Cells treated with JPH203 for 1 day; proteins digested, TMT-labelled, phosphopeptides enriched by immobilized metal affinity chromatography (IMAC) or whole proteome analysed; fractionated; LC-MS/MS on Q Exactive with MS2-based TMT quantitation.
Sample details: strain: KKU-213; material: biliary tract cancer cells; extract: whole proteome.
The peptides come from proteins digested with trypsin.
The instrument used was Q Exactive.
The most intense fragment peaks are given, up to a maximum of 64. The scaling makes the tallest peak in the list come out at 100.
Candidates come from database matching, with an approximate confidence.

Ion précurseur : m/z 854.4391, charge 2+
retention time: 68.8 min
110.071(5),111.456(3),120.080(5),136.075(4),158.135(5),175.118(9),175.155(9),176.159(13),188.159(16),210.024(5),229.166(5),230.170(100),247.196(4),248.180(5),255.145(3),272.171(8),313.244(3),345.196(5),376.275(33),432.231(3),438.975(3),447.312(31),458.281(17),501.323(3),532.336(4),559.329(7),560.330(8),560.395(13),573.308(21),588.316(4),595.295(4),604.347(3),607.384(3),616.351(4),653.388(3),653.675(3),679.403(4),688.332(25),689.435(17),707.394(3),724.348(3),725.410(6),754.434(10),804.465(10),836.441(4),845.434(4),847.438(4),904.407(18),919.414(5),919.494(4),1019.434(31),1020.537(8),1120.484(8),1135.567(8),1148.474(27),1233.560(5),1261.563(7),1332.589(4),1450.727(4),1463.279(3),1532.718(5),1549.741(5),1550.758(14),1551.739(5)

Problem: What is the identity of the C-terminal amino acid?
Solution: Lysine (K).

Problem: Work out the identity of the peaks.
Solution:
230.170	whole tag
376.275	y1
447.312	y2
458.281	b1
560.395	y3
573.308	b2
688.332	b3
689.435	y4
804.465	y5
845.434	parent-H2O++
904.407	b5
919.494	y6
1019.434	b6
1020.537	y7
1120.484	a7
1135.567	y8
1148.474	b7
1233.560	y9-NH3
1261.563	b8
1332.589	b9

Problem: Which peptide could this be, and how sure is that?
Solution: [+229.1629]-K[+100.0160]DDTDDEIAK[+229.1629]
Assignment confidence: 0.90

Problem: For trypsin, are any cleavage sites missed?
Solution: It has none.

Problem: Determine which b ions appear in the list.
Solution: b1, b2, b3, b5, b6, b7, b8 and b9.

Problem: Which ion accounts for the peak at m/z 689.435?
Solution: m/z 689.435 = y4; the last 4 residues (EIAK), charge 1+.

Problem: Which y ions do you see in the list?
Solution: y1, y2, y3, y4, y5, y6, y7 and y8.